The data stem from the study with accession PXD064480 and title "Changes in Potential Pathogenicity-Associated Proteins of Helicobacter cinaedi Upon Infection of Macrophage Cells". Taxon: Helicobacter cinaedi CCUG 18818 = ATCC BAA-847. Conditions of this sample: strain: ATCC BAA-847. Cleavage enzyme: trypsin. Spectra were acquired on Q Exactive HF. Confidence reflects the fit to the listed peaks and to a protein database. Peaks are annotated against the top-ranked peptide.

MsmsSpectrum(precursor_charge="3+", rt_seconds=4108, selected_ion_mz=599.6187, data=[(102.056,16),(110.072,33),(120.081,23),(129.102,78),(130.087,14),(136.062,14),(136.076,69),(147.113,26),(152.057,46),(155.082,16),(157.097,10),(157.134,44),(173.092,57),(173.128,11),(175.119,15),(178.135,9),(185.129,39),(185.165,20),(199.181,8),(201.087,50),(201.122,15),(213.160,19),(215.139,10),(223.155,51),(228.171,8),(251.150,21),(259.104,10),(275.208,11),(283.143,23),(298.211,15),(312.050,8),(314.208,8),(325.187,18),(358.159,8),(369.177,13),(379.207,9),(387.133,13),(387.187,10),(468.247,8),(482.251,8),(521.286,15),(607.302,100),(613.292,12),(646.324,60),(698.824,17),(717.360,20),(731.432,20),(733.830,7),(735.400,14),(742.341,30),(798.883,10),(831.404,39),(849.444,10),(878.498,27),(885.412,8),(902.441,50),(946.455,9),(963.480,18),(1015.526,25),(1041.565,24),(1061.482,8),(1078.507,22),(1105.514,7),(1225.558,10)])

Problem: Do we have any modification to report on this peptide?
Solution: No, there is none to report.

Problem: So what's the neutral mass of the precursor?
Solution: 1795.834 Da, from (m/z − 1.00728) × 3.

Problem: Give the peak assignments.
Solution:
ion	m/z
y1	175.119
y3	379.207
y5	607.302
y6	735.400
y7	849.444
y8	963.480
y8^2	482.251
y9	1078.507
y10^2	613.292
y12^2	698.824
y13^2	742.341
y14^2	798.883
b2	201.087
y8-NH3	946.455
y9-NH3	1061.482
y13-NH3^2	733.830
a2	173.092
int SGN	259.104
int ELSG	387.187
imm(E)	102.056
imm(F)	120.081

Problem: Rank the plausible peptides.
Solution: AELSGNFDNNKPMGFR - 99%